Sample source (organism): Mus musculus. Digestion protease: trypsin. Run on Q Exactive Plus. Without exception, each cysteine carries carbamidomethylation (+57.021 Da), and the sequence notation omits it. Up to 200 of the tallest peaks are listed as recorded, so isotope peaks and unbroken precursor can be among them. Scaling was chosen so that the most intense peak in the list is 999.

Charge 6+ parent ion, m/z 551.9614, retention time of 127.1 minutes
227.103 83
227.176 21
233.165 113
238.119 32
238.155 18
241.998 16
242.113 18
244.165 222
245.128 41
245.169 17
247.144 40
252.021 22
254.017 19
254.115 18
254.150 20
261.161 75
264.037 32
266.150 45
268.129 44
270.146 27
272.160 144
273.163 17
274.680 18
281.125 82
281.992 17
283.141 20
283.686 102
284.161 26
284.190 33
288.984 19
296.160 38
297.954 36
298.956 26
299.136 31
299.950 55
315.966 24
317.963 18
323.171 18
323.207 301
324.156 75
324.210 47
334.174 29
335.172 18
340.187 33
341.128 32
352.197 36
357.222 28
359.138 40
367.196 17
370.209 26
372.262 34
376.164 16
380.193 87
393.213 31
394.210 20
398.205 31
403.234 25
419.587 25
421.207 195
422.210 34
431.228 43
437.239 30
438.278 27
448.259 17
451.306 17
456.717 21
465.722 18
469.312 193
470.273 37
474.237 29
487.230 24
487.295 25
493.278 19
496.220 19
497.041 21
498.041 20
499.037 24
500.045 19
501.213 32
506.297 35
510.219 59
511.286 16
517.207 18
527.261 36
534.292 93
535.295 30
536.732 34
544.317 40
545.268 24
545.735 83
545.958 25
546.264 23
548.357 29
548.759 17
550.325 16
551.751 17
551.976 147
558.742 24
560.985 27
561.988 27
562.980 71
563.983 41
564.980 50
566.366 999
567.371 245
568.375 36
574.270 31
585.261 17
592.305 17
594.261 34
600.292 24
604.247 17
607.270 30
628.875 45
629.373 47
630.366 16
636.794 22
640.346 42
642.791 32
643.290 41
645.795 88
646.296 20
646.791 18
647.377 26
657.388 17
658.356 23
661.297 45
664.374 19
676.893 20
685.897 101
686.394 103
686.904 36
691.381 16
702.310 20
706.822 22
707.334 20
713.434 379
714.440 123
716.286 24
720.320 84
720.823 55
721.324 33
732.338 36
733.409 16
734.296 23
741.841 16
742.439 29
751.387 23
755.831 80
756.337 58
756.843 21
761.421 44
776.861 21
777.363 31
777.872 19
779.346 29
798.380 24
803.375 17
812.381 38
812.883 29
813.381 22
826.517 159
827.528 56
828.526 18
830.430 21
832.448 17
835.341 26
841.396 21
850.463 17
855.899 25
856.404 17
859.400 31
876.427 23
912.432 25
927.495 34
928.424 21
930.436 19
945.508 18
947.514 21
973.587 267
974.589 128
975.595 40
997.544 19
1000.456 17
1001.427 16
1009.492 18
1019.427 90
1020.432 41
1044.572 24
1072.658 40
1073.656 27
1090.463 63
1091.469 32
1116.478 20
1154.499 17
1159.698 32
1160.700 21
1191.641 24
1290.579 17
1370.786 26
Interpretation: TVAPSTCSKPTCPPPELLGGPSVFIFPPKPK
Est. probability: 99%
Competing matches: none found
PTMs: only the fixed ones | Formula: C152H240N36O42S2 | Explained intensity: 60% | Backbone bonds with an ion: 16 of 30 | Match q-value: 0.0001 | Measured neutral mass: 3305.725 Da | Stretches of unproven order: T1-A3, P4-C12, P13-E16, P30-K31
Matched peaks:
* 227.103 = internal-PE
* 227.176 = internal-LL
* 233.165 = internal-FI-CO
* 242.113 = internal-GPS
* 244.165 = y2
* 245.128 = internal-FP
* 245.169 = y2 13C
* 247.144 = internal-VF
* 254.150 = b3-H2O
* 261.161 = internal-FI
* 266.150 = internal-PSV-H2O
* 272.160 = b3
* 273.163 = b3 13C
* 283.686 = y5++
* 284.161 = internal-PSV
* 284.190 = y5++ 13C
* 299.136 = internal-GGPS
* 323.207 = internal-PPK
* 324.156 = internal-PPE
* 324.210 = internal-PPK 13C
* 334.174 = internal-SVF
* 340.187 = internal-PEL
* 341.128 = internal-PTC-H2O
* 357.222 = y6++
* 359.138 = internal-PTC
* 372.262 = y3
* 376.164 = internal-CSK
* 419.587 = y11+++
* 421.207 = internal-PPPE
* 422.210 = internal-PPPE 13C
* 431.228 = internal-PSVF
* 437.239 = internal-PPEL
* 451.306 = y4-H2O
* 469.312 = y4
* 470.273 = internal-FPPK
* 487.230 = internal-KPTC
* 487.295 = y8++
* 534.292 = internal-PPPEL
* 535.295 = internal-PPPEL 13C
* 544.317 = internal-PSVFI
* 550.325 = internal-PPELL
* 566.366 = y5
* 567.371 = y5 13C
* 568.375 = y5 13C2
* 628.875 = y11++
* 629.373 = y11++ 13C
* 636.794 = b12-H2O++
* 645.795 = b12++
* 646.296 = b12++ 13C
* 647.377 = internal-PPPELL
* 657.388 = y12++
* 661.297 = internal-PSTCSK
* 676.893 = y13-H2O++
* 685.897 = y13++
* 686.394 = y13++ 13C
* 691.381 = internal-PSVFIF
* 713.434 = y6
* 714.440 = y6 13C
* 742.439 = y14++
* 826.517 = y7
* 827.528 = y7 13C
* 828.526 = y7 13C2
* 855.899 = b16++
* 856.404 = b16++ 13C
* 912.432 = b17++
* 973.587 = y8
* 974.589 = y8 13C
* 975.595 = y8 13C2
* 1072.658 = y9
* 1073.656 = y9 13C
* 1159.698 = y10
* 1160.700 = y10 13C
* 1290.579 = b12
* 1370.786 = y13